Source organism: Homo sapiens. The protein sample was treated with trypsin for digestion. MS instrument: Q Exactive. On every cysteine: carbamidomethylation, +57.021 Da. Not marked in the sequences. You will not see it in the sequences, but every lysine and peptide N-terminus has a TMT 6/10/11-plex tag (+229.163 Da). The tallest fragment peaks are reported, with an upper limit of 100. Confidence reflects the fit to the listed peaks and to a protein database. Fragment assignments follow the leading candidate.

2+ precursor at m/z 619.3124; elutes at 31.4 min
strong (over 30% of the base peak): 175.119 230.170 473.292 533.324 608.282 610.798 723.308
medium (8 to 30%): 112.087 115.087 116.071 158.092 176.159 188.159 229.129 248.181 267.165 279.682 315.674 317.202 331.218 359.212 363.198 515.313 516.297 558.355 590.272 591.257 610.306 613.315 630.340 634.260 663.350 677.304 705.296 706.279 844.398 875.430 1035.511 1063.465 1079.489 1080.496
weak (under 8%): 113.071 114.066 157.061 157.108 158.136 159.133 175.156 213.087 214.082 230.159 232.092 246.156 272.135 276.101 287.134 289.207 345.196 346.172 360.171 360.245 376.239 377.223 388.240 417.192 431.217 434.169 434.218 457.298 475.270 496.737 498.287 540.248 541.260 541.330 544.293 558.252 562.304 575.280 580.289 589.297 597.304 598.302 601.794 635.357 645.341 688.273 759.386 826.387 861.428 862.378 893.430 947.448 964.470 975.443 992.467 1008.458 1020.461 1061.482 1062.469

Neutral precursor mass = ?
It comes to 1236.610 Da, via (m/z − 1.00728) × 2.

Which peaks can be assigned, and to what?
mz,ion
112.087,imm(R-NH3)
157.108,y_1-H2O
158.092,y_1-NH3
175.119,y_1
214.082,int. SSG-H2O
229.129,y_2-NH3
230.170,cleaved tag
232.092,int. SSG
246.156,y_2
272.135,int. RN[Deamidated]
276.101,int. SGM
331.218,a_1
359.212,b_1
360.171,y_3-NH3
417.192,y_4-NH3
431.217,b_6(2+)
434.218,y_4
496.737,b_7(2+)
498.287,b_2-NH3
515.313,b_2
590.272,y_6-H2O
591.257,y_6-NH3
608.282,y_6
610.306,prec-H2O(2+)
610.798,prec-NH3(2+)
613.315,b_3-NH3
630.340,b_3
705.296,y_7-H2O
706.279,y_7-NH3
723.308,y_7
844.398,b_6-NH3
861.428,b_6
862.378,y_8-NH3
964.470,a_7
975.443,b_7-NH3
992.467,b_7

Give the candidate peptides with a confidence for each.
{"ERN[Deamidated]SSGMAR": "99%"}

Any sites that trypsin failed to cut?
1, C-terminal to R2.